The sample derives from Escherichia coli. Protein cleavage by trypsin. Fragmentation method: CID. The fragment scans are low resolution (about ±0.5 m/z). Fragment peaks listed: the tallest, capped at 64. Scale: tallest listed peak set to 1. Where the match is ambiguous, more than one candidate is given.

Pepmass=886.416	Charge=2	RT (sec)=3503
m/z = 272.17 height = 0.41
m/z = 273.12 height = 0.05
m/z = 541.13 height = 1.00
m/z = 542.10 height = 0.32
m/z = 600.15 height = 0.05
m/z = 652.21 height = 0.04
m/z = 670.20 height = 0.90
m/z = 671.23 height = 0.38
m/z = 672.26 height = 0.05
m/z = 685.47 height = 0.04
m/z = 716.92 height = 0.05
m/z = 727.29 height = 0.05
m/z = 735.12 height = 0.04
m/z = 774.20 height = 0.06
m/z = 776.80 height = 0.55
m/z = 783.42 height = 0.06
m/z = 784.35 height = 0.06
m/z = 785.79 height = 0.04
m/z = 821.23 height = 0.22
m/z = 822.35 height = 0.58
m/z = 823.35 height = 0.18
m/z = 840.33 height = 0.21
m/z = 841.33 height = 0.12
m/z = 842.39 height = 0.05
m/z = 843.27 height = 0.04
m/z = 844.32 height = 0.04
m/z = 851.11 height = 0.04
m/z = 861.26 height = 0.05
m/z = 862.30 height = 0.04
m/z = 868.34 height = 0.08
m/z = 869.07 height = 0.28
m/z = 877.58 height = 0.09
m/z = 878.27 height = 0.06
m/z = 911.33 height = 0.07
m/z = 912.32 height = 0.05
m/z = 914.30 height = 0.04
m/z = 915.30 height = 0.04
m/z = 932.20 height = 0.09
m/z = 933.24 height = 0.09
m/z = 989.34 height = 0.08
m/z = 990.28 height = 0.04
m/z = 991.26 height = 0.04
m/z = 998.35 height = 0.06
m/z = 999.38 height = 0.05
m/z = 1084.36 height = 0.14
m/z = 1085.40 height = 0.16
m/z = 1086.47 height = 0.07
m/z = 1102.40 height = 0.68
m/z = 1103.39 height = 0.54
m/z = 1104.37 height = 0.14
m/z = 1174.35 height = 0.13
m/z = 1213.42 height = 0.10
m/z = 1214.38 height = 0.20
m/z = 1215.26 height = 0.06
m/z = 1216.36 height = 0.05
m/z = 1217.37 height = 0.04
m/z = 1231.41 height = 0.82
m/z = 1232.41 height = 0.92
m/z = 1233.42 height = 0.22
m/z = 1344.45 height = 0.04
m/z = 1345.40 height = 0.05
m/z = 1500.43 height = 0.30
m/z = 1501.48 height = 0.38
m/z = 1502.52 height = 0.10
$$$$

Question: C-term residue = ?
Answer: Arginine, i.e. R.

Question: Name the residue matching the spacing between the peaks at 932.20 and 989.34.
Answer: Between the peaks lies a gap of 57.14, matching glycine (G), for which the residue mass is 57.02.

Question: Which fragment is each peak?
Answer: {"y2 +PR": 272.17, "y5 +PGD": 541.13, "y6 +E": 670.20, "y7 +I": 783.42, "y8 +G": 840.33, "y9 +A": 911.33, "y10 +S": 998.35, "y12 +QW(diox)": 1344.45, "b6": 774.20, "b7 +S": 861.26, "b8 +A": 932.20, "b9 +G": 989.34, "b10 +I": 1102.40, "b11 +E": 1231.41, "b14 +PGD": 1500.43, "y6-H2O": 652.21, "y14-H2O^2": 784.35, "b7-NH3": 844.32, "b8-H2O": 914.30, "b10-H2O": 1084.36, "b10-NH3": 1085.40, "b11-H2O": 1213.42, "b11-NH3": 1214.38, "p-H2O^2": 877.58, "y5 13C": 542.10, "y6 13C": 671.23, "y8 13C": 841.33, "y9 13C": 912.32, "b9 13C": 990.28, "b10-NH3 13C": 1086.47, "b10 13C": 1103.39, "b11-NH3 13C": 1215.26}

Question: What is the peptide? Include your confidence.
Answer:
1. ADQIQW(diox)SAGIEPGDPR - 90%

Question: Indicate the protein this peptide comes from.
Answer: Isocitrate lyase (aceA, P0A9G6), residues 131 to 146.

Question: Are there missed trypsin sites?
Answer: No, none.